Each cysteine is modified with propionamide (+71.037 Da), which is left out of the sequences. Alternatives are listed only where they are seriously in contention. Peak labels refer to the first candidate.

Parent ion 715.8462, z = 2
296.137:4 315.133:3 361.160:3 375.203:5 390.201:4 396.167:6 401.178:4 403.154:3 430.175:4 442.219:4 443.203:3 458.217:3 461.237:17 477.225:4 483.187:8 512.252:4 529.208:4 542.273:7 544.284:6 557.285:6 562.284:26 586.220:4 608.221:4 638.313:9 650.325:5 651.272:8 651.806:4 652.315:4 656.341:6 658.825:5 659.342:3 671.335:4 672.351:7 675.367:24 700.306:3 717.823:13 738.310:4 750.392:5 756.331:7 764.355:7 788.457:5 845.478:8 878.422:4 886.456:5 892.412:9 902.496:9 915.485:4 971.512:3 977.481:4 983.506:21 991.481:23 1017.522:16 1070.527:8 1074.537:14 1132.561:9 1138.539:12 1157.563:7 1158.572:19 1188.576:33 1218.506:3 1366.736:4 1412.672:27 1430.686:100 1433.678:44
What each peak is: y3 +AER = 375.203, y7 = 886.456, y8 +P = 983.506, y9 +S = 1070.527, y10 +S = 1157.563, b3 +CVS = 361.160, b4-H2O = 430.175, p = 1430.686
ID: CVSSPHFQVAER
Probability: 0.90
Molecular formula: C61H95N19O19S | Calculated monoisotopic mass: 1429.6772 Da | Matched intensity: 24% | Cleavages seen: 5 of 11 | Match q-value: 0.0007 | Neutral mass: 1429.678 Da | Stretches of unproven order: C1-V2, H6-V9, A10-R12

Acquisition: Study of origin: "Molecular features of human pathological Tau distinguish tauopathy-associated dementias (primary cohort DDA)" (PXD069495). Sample source (organism): Homo sapiens. Sample details: material: cerebral cortex; clinical group: chronic traumatic encephalopathy; extract: sarkosyl-insoluble fraction. The sample was digested using trypsin. The measurements were made on timsTOF Pro.